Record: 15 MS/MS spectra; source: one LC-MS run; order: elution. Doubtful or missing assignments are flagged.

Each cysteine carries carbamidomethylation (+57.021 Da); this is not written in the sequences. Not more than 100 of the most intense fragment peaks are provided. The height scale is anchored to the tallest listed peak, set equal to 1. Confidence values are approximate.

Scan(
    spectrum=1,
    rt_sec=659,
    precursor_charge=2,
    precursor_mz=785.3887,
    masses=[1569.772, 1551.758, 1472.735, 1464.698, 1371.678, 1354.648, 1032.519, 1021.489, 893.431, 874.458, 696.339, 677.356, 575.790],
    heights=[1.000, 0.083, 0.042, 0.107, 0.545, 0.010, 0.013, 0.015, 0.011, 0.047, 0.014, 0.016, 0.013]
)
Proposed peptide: PTPGANGTPQASVSSAK (prob. 90%)
Modifications: none | Matched intensity: 87% | Species: Periconia digitata | Measured neutral mass: 1568.763 Da
What each peak is: p (1569.772) | y15 (1371.678) | y9 (874.458) | y16 (1472.735) | b8 (696.339) | y11 (1032.519) | y15-NH3 (1354.648)

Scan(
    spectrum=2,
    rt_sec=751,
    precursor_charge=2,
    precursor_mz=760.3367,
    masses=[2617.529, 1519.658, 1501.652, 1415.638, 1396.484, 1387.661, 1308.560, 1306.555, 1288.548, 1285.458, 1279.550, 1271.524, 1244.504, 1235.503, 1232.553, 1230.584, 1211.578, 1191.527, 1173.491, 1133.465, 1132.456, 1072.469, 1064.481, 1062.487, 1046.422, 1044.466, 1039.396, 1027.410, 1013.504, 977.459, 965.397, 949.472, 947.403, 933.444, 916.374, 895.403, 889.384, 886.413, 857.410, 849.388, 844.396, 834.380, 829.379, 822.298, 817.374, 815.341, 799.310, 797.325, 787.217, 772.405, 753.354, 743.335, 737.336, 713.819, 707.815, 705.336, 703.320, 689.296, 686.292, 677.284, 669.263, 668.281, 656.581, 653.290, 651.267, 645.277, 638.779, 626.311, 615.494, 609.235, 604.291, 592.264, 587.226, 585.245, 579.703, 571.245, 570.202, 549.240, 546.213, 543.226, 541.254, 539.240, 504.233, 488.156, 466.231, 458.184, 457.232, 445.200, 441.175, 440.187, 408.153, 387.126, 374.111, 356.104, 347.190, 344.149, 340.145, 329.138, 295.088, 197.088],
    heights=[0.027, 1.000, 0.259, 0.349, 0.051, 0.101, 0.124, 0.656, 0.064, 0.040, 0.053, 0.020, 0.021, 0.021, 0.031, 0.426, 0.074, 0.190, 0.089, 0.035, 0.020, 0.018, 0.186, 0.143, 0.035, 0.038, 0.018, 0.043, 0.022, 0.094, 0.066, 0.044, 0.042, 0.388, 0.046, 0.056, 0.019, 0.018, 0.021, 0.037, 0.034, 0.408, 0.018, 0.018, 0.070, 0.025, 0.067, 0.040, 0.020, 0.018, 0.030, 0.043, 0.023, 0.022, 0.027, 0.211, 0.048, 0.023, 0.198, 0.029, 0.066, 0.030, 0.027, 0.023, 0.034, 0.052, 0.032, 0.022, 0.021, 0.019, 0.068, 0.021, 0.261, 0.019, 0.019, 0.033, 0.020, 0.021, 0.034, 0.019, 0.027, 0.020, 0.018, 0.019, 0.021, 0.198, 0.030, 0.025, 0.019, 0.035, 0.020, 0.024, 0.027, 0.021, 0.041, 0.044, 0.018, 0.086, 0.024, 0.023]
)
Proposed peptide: NVDEEVETEQEAK (prob. 99%)
Modifications: none | Matched intensity: 54% | Species: Periconia digitata | Measured neutral mass: 1518.659 Da
What each peak is: p (1519.658) | y11 (1306.555) | y7 (834.380) | y8 (933.444) | b5 (587.226) | y6 (705.336) | b4 (458.184) | b6 (686.292) | y10 (1191.527) | y9 (1062.487) | b10 (1173.491) | y5 (604.291) | b6-NH3 (669.263) | y11-H2O (1288.548) | y12++ (703.320) | b8 (916.374) | b9-H2O (1027.410) | y3 (347.190) | b7-H2O (797.325) | y9-H2O (1044.466) | y4-H2O (457.232) | b6-H2O (668.281) | b7 (815.341) | b2-NH3 (197.088) | b5-NH3 (570.202)

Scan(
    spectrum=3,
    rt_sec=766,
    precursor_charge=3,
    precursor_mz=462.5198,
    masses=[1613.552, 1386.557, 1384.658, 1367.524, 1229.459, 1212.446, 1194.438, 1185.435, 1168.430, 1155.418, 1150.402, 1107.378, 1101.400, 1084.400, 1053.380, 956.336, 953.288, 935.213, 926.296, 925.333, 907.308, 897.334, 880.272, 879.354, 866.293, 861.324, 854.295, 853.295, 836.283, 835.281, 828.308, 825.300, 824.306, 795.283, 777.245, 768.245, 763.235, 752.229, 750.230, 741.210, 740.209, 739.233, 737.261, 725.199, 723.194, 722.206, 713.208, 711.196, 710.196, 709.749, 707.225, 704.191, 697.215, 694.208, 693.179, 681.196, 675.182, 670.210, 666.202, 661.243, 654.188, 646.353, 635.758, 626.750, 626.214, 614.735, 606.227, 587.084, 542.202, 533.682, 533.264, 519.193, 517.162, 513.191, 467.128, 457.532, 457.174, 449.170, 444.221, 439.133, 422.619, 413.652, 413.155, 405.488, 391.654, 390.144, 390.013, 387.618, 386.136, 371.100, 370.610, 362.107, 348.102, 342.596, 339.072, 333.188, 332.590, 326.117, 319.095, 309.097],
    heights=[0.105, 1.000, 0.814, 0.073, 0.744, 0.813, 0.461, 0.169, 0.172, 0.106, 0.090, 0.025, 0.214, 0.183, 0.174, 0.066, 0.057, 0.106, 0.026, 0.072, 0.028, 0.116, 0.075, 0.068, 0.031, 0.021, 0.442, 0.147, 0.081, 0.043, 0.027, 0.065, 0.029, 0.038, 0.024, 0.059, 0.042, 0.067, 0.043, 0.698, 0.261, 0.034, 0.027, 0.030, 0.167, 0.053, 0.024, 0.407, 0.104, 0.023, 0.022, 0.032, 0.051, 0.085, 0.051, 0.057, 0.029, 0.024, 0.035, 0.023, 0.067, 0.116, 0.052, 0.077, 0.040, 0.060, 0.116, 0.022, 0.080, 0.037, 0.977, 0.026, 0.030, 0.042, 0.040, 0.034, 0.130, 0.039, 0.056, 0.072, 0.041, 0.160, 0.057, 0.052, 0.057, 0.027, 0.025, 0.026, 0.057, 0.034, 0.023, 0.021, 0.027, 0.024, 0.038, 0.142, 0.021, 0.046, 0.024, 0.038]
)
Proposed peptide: no reliable match
Measured neutral mass: 1384.538 Da

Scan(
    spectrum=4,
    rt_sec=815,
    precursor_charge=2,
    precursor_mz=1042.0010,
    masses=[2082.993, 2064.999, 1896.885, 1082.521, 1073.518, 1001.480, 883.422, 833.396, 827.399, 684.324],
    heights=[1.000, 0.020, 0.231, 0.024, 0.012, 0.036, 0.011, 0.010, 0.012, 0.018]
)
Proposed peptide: SVPSGGAGAAAGGAAPAAGGAAEETK (prob. 60%)
Measured neutral mass: 2081.987 Da
What each peak is: p (2082.993) | y24 (1896.885) | y11 (1001.480) | b15 (1082.521) | b9 (684.324) | b12 (883.422) | y9 (833.396)

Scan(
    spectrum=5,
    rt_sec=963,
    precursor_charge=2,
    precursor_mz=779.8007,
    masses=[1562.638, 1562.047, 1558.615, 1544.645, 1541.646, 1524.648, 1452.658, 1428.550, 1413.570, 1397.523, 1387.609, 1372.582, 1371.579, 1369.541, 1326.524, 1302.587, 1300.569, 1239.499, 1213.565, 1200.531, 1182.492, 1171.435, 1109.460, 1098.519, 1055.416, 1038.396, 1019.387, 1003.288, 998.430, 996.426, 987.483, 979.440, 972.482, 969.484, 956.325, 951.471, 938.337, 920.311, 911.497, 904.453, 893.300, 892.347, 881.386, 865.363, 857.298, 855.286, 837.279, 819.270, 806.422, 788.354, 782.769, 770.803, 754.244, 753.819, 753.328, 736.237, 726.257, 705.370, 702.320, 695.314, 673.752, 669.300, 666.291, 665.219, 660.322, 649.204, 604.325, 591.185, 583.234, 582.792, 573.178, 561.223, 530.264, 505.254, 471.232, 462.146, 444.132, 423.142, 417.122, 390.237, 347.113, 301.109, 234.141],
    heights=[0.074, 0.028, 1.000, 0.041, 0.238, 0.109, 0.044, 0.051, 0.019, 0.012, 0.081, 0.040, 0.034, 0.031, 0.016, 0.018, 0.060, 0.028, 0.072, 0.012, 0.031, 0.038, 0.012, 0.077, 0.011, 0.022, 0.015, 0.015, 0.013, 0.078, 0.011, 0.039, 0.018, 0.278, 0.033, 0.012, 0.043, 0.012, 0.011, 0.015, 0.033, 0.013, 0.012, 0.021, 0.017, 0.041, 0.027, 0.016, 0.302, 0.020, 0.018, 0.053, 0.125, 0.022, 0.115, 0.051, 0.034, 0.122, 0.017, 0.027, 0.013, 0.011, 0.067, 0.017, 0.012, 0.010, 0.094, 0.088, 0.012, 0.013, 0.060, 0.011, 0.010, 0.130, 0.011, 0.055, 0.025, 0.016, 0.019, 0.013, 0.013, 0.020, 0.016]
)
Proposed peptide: MGMGGEDQSPYCAR (prob. 85%)
Modifications: only the fixed ones | Matched intensity: 9% | Species: Periconia digitata | Measured neutral mass: 1557.587 Da
What each peak is: y6 (753.328) | y8 (996.426) | y5 (666.291) | p-H2O++ (770.803) | b9 (893.300) | y10 (1182.492) | y11 (1239.499) | y7 (881.386) | y10-NH3++ (583.234)

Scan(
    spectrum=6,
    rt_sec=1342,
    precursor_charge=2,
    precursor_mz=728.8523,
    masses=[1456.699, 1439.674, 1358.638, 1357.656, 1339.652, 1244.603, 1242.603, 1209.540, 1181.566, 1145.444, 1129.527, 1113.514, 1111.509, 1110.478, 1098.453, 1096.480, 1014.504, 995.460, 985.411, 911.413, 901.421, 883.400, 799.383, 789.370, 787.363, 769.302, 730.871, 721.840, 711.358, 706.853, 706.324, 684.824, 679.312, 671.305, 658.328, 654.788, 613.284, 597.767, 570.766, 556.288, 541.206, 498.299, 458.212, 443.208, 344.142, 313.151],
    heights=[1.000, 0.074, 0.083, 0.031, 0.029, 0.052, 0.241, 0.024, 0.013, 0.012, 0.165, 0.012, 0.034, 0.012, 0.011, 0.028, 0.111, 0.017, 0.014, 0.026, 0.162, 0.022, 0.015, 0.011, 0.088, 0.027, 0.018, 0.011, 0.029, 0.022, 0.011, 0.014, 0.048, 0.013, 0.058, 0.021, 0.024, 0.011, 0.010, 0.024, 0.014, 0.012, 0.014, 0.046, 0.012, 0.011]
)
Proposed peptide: VDIDLNECHLTK (prob. 99%)
Modifications: only the fixed ones | Matched intensity: 79% | Species: Periconia digitata | Measured neutral mass: 1455.690 Da
What each peak is: p (1456.699) | y10 (1242.603) | y9 (1129.527) | y7 (901.421) | y8 (1014.504) | y6 (787.363) | y5 (658.328) | y11++ (679.312) | b4 (443.208) | y9-H2O (1111.509) | y11 (1357.656) | y11-H2O (1339.652) | b9 (1096.480) | b5 (556.288) | y10-NH3++ (613.284) | b10 (1209.540) | y7-H2O (883.400) | b7 (799.383) | y4 (498.299) | internal DID (344.142)

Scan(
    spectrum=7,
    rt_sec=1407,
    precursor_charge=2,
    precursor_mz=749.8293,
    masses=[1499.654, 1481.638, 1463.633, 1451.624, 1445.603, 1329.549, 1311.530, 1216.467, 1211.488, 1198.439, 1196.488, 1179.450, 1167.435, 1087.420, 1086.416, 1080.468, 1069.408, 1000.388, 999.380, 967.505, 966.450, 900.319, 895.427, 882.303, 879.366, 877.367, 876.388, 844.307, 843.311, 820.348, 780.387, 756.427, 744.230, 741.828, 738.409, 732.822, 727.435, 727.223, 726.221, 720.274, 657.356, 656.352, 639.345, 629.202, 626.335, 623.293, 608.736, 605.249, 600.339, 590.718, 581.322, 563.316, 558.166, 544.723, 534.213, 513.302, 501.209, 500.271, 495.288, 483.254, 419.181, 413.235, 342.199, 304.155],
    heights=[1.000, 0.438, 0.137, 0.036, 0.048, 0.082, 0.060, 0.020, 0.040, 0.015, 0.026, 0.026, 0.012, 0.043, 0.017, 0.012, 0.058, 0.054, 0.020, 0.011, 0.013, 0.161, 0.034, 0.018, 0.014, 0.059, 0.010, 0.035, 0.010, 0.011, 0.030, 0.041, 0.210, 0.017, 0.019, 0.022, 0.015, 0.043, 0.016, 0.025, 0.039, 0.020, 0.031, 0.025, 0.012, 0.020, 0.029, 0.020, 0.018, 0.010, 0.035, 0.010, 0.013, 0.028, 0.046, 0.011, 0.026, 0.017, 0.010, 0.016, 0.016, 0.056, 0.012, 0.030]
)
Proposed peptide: AVLESVGVDADDER and an aluminium ion in place of three protons (+23.958 Da), position not fixed by the fragments (prob. 90%)
Species: Periconia digitata | Measured neutral mass: 1497.644 Da
What each peak is: y6 (744.230) | y8 (900.319) | y12-NH3 (1311.530) | y10-NH3 (1069.408) | b4 (413.235) | y4 (534.213) | y6-NH3 (727.223) | b6-H2O (581.322) | y2 (304.155) | y5 (605.249) | b7 (656.352) | y9 (999.380) | y8-H2O (882.303) | y10 (1086.416) | b5 (500.271) | y3 (419.181) | y6-H2O (726.221) | y11-NH3 (1198.439) | internal VLE (342.199) | b11 (1080.468) | y7 (843.311) | b9-H2O (876.388)

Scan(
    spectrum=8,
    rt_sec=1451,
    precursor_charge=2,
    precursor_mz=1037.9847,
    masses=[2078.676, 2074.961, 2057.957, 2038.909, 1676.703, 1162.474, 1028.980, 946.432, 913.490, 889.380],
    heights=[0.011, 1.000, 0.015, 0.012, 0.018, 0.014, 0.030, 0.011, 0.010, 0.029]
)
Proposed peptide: ALTLGTGDALSGEGGSGGGNNNR (prob. 60%)
Measured neutral mass: 2073.955 Da
What each peak is: p-H2O++ (1028.980) | y10 (889.380) | y19 (1676.703) | y13 (1162.474) | b10 (913.490)

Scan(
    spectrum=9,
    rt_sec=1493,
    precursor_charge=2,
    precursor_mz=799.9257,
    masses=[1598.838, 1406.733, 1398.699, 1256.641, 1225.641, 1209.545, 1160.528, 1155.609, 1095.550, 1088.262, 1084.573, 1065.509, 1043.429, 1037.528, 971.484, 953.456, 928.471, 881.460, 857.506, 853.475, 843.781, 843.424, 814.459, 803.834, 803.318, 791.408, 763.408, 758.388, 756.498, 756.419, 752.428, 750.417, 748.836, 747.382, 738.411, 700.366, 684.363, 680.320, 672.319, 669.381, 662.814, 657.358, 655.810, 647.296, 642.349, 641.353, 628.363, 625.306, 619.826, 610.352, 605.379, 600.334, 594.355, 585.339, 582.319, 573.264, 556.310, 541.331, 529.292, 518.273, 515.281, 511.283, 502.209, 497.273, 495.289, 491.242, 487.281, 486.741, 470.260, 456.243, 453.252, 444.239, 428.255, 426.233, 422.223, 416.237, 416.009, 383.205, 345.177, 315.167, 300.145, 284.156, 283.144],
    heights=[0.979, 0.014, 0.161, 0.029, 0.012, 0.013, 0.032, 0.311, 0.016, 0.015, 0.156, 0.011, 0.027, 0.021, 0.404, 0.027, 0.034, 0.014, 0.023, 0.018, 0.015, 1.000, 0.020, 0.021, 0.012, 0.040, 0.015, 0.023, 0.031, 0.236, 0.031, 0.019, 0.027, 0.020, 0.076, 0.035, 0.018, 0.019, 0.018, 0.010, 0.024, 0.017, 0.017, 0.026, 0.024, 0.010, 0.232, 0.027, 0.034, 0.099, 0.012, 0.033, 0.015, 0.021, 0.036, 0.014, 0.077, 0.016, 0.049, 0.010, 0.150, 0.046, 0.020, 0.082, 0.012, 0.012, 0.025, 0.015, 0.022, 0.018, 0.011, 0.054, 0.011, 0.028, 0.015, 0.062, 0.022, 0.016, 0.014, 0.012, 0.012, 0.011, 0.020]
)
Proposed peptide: TVSGVALQPVEAASGGR (prob. 90%)
Modifications: none | Matched intensity: 72% | Species: Periconia digitata | Measured neutral mass: 1597.837 Da
What each peak is: y9 (843.424) | p (1598.838) | y10 (971.484) | y12 (1155.609) | b8 (756.419) | b7 (628.363) | y11 (1084.573) | b6 (515.281) | b7-H2O (610.352) | b6-H2O (497.273) | b8-H2O (738.411) | b5 (444.239) | p-NH3++ (791.408) | b5-H2O (426.233) | b9 (853.475) | y9++ (422.223) | b4 (345.177) | b16-H2O (1406.733) | internal SGVA (315.167) | y6 (518.273)

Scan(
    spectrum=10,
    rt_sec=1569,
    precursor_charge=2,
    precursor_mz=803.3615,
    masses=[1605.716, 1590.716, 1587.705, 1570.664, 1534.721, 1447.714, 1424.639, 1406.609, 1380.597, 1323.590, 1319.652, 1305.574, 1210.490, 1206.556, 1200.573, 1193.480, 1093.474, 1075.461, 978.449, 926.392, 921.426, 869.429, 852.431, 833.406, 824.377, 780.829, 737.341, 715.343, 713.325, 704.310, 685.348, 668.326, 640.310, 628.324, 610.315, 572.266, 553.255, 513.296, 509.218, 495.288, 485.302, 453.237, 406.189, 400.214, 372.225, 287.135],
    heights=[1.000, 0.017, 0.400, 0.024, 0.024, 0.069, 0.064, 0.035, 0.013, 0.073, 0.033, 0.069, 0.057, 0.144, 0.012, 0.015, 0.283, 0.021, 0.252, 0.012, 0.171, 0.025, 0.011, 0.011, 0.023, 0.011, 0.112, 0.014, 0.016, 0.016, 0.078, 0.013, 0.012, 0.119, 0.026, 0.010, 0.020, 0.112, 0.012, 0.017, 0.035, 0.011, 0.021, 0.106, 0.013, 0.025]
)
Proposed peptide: QEEHSSIDHFITY (prob. 65%)
Measured neutral mass: 1604.708 Da
What each peak is: p (1605.716) | b11 (1323.590) | b11-H2O (1305.574) | b12 (1424.639) | b10 (1210.490) | b12-H2O (1406.609) | b7++ (406.189) | b12-NH3++ (704.310) | b10-NH3 (1193.480) | b8 (926.392)

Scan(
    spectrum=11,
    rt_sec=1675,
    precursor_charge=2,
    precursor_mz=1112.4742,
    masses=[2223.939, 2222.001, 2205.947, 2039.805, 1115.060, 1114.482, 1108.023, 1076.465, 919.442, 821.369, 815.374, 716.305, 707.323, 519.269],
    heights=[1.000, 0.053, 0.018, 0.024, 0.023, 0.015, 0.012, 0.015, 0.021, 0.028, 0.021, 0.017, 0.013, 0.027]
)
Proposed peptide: AIVDSDDVEMDDVDDAPTSSK (prob. 90%)
Modifications: none | Matched intensity: 86% | Species: Periconia digitata | Measured neutral mass: 2222.934 Da
What each peak is: p (2223.939) | y5 (519.269) | y19 (2039.805) | b8 (815.374) | y9 (919.442) | b7 (716.305)

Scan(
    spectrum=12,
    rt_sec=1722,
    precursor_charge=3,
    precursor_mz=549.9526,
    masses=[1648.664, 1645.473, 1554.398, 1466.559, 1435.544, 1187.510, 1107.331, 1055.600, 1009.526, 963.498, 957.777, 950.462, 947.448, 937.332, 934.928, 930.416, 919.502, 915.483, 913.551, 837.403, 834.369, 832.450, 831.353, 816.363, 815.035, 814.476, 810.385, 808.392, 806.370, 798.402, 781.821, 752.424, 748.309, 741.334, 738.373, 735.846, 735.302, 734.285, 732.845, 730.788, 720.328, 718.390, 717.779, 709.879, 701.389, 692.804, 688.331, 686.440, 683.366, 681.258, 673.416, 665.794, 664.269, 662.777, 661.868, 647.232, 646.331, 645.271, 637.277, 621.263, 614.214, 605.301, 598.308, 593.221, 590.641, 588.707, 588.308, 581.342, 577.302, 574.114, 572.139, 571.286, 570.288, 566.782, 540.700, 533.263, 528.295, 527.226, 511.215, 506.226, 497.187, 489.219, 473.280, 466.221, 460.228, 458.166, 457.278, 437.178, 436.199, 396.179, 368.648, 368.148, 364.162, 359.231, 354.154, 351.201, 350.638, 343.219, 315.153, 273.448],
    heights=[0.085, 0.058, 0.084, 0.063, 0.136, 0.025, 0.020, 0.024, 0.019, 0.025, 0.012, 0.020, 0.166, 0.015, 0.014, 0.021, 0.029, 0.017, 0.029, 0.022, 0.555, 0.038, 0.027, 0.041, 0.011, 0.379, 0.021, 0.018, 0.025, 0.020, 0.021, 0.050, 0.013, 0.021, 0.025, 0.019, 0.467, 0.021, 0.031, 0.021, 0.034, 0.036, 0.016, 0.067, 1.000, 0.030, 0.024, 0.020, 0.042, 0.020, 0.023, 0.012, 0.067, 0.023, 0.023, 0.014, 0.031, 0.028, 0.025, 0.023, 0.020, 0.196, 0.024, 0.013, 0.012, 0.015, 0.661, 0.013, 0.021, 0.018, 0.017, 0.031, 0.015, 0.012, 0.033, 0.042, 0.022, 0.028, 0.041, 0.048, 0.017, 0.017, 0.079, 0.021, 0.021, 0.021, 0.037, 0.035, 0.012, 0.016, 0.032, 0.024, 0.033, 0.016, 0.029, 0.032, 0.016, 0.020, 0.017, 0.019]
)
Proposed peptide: NDPHEAAVLIDNAIR (prob. 99%)
Modifications: none | Matched intensity: 66% | Species: Periconia digitata | Measured neutral mass: 1646.836 Da
What each peak is: y6 (701.389) | y5 (588.308) | b8 (834.369) | b7 (735.302) | y7 (814.476) | internal PHEAAV (605.301) | b9 (947.448) | y4 (473.280) | y13++ (709.879) | b6 (664.269) | b8-H2O (816.363) | y8++ (457.278) | internal PHE (364.162) | y6++ (351.201) | y5-NH3 (571.286) | y8 (913.551) | a8 (806.370) | y10 (1055.600) | b7++ (368.148) | b9-NH3 (930.416) | y3 (359.231) | y5-H2O (570.288) | b6-NH3 (647.232) | b5 (593.221)

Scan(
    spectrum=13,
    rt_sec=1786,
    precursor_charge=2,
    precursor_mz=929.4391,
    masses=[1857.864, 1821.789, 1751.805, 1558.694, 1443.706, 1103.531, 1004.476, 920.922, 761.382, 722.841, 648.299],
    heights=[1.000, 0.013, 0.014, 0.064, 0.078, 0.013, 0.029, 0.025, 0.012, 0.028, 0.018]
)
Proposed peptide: WLDPNEVNEISNANSR (prob. 90%)
Modifications: none | Matched intensity: 87% | Species: Periconia digitata | Measured neutral mass: 1856.864 Da
What each peak is: p (1857.864) | y14 (1558.694) | p-NH3++ (920.922) | y6 (648.299) | y10 (1103.531) | y7 (761.382)

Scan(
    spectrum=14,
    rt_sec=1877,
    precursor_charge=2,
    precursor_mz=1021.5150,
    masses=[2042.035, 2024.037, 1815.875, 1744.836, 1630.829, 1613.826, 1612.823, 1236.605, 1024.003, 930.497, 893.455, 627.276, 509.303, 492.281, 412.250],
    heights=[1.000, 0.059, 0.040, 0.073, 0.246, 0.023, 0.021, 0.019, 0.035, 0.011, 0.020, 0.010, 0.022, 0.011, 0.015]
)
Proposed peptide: ILANPPEASPVLSGDDATFK (prob. 90%)
Modifications: none | Matched intensity: 75% | Species: Periconia digitata | Measured neutral mass: 2041.015 Da
What each peak is: p (2042.035) | y17 (1744.836) | y18 (1815.875) | b5 (509.303) | b9 (893.455) | y12 (1236.605) | b4 (412.250) | b5-NH3 (492.281)

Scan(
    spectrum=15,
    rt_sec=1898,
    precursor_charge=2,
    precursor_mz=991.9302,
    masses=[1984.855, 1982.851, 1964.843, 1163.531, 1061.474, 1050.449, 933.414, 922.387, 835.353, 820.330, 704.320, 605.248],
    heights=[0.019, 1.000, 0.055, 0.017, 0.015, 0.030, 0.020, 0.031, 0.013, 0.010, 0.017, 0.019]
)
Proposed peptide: SGSGLSDSEIQSMVDDAER (prob. 90%)
Modifications: none | Matched intensity: 94% | Species: Periconia digitata | Measured neutral mass: 1981.846 Da
What each peak is: p (1982.851) | y8 (922.387) | y9 (1050.449) | b10 (933.414) | y5 (605.248) | y10 (1163.531) | y6 (704.320) | b11 (1061.474) | y7 (835.353) | b9 (820.330)

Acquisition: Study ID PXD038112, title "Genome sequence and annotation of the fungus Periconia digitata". Species: Periconia digitata. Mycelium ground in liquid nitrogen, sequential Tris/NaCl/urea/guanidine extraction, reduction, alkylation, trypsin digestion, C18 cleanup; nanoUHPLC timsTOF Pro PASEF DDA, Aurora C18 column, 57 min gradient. The sample: strain: Y3 (CNCM I-4278); material: mycelium. For digestion, trypsin was used. For these measurements the instrument was timsTOF Pro.